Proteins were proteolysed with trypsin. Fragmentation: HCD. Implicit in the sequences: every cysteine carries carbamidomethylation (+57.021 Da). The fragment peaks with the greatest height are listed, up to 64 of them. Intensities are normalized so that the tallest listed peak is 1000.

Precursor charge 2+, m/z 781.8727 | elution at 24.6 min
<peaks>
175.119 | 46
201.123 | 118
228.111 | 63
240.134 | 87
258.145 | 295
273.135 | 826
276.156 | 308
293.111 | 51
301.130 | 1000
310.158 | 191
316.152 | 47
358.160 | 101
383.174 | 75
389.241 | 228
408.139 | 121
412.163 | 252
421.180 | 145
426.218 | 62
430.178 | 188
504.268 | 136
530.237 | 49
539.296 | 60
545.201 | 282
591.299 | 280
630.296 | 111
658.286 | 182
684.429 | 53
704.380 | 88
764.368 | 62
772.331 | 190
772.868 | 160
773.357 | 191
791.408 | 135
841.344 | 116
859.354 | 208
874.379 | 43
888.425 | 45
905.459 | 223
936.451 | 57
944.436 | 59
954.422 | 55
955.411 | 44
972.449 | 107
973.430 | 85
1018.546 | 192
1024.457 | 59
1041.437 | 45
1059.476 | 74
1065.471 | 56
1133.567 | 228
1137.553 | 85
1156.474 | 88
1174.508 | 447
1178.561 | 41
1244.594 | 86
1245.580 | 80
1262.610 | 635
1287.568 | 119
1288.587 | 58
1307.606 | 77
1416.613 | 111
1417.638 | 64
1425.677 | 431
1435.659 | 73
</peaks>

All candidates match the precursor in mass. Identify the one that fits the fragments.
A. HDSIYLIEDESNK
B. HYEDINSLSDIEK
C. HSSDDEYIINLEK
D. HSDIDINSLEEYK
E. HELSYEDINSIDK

Candidate B, HYEDINSLSDIEK.

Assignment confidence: 0.99
Interpreted peaks: 201.12 is int. SL, 258.15 is y2-18, 273.14 is a2, 276.16 is y2, 301.13 is b2, 316.15 is int. LSD, 358.16 is int. EDI, 389.24 is y3, 408.14 is int. YED, 412.16 is b3-18, 421.18 is b7-18^2, 430.18 is b3, 504.27 is y4, 530.24 is b9^2, 545.20 is b4, 591.30 is y5, 658.29 is b5, 704.38 is y6, 772.33 is b6, 772.87 is p-18^2, 773.36 is p-17^2, 791.41 is y7, 841.34 is b7-18, 859.35 is b7, 888.43 is y8-17, 905.46 is y8, 954.42 is b8-18, 955.41 is b8-17, 972.45 is b8, 1018.55 is y9, 1059.48 is b9, 1133.57 is y10, 1156.47 is b10-18, 1174.51 is b10, 1244.59 is y11-18, 1245.58 is y11-17, 1262.61 is y11, 1287.57 is b11, 1416.61 is b12, 1425.68 is y12